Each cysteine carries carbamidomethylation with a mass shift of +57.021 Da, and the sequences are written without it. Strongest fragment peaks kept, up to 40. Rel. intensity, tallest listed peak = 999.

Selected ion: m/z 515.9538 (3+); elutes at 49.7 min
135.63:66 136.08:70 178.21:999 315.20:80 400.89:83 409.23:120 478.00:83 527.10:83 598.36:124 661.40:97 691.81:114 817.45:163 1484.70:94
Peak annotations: immonium Y (136.08); y3 (315.20); y6++ (409.23); b5 (598.36); y6 (817.45)
Call: KINELMPK(gg)YAPK, 90%
PTMs: a diglycine remnant of ubiquitin on K8 | Chemical formula: C70H116N18O19S | Calculated monoisotopic mass: 1544.8385 Da | Precursor error: +0.7 ppm | Backbone bonds with an ion: 3 of 11 | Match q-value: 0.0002 | Source protein: Mesencephalic astrocyte-derived neurotrophic factor (MANF, P55145) | Protein positions: 163-174 | Protein's organism: Homo sapiens | Measured neutral mass: 1544.840 Da

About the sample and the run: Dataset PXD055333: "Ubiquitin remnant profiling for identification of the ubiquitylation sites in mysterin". Organism of origin: Homo sapiens. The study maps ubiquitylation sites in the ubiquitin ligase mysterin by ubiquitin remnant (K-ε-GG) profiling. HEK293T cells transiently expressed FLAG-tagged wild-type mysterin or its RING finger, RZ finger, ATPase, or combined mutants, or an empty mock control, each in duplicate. Conditions of this sample: strain: HEK293T; material: cells; extract: K-ε-GG ubiquitin remnant peptide enrichment. Protein digestion was performed with trypsin. Run on Orbitrap Fusion Lumos, fragmented with HCD.